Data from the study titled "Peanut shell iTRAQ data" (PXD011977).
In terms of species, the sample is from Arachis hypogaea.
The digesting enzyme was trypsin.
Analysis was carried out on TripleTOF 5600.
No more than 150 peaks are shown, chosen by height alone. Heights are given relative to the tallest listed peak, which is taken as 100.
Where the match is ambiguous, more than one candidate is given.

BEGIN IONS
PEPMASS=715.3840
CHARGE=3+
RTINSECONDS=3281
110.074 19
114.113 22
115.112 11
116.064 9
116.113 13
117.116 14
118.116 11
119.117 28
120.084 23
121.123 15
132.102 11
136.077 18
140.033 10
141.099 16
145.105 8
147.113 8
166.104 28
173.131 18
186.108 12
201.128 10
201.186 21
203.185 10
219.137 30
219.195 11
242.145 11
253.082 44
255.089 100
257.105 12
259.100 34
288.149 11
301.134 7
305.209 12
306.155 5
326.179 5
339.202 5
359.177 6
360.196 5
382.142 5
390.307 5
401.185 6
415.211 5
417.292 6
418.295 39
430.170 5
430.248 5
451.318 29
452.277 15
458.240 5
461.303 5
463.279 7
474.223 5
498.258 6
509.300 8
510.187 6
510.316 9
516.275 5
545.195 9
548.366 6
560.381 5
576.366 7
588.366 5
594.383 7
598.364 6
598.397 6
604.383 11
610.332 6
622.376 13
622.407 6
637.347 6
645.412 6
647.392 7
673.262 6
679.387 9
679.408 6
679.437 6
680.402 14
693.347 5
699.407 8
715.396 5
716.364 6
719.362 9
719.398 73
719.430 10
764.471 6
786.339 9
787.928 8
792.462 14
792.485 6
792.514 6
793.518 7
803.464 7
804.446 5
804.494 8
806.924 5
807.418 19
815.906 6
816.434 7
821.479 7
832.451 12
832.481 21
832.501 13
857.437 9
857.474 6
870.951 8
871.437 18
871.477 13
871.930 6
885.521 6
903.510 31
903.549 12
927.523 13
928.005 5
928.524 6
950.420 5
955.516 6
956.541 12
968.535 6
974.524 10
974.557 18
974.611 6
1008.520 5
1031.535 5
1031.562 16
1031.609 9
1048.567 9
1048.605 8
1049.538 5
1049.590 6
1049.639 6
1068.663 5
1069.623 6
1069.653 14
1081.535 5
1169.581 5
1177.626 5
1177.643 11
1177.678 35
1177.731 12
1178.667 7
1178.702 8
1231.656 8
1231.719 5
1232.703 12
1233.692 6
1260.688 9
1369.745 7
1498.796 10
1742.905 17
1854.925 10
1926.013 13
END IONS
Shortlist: unknown
Observed mass: 2143.130 Da